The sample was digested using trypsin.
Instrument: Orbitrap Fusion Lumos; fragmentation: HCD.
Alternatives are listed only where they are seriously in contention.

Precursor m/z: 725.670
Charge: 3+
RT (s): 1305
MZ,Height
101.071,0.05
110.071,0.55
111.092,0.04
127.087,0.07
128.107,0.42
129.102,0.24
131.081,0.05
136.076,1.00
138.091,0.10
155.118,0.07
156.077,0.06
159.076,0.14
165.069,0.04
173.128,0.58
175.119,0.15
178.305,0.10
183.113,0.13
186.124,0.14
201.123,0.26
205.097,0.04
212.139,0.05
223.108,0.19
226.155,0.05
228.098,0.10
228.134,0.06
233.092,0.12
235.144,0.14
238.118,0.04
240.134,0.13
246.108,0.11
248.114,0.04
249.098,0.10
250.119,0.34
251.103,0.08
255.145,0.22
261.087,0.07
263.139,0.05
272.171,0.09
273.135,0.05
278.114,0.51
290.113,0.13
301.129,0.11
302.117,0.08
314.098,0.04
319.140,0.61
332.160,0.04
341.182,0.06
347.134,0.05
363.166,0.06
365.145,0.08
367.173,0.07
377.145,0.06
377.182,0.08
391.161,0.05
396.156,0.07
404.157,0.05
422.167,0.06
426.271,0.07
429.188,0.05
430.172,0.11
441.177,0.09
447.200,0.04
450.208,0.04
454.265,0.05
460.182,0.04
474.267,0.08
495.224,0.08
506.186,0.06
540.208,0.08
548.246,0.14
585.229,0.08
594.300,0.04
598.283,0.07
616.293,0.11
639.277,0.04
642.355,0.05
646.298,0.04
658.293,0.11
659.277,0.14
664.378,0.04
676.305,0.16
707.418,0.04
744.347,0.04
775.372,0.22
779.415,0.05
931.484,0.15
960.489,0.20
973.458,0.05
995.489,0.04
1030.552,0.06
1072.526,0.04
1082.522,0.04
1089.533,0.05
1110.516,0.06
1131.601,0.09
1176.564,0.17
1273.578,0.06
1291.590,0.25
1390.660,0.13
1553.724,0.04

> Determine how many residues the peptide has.
Number of residues: 19.

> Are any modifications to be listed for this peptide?
No, nothing to report.

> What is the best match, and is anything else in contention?
VTGSYNYVDSEGKVQTQHY
Estimated confidence: 99%

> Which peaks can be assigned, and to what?
y2	319.140
y3	447.200
y4	548.246
y5	676.305
y6	775.372
y8	960.489
y9	1089.533
y10	1176.564
y11	1291.590
y11^2	646.298
y12	1390.660
y13	1553.724
b2	201.123
y2-18	301.129
y3-18	429.188
y3-17	430.172
y5-18	658.293
y5-17	659.277
y11-18	1273.578
b2-18	183.113
b3-18	240.134
a2	173.128
internal TG-28	131.081
internal TG	159.076
internal GK	186.124
internal SY-28	223.108
internal TGS-18	228.098
internal VQ	228.134
internal SY-18	233.092
internal YV-28	235.144
internal TGS	246.108
internal YN-28	250.119
internal SY	251.103
internal YV	263.139
internal YN	278.114
internal SYN-18	347.134
internal SYN	365.145
internal TQH	367.173
internal NYV	377.182
internal GSYN	422.167
internal YNY	441.177
Imm-Q	101.071
Imm-H	110.071
Imm-Y	136.076

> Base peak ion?
For m/z 136.076, the assignment is Imm-Y: the immonium ion of tyrosine.

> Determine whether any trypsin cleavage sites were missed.
After K13; 1 in total.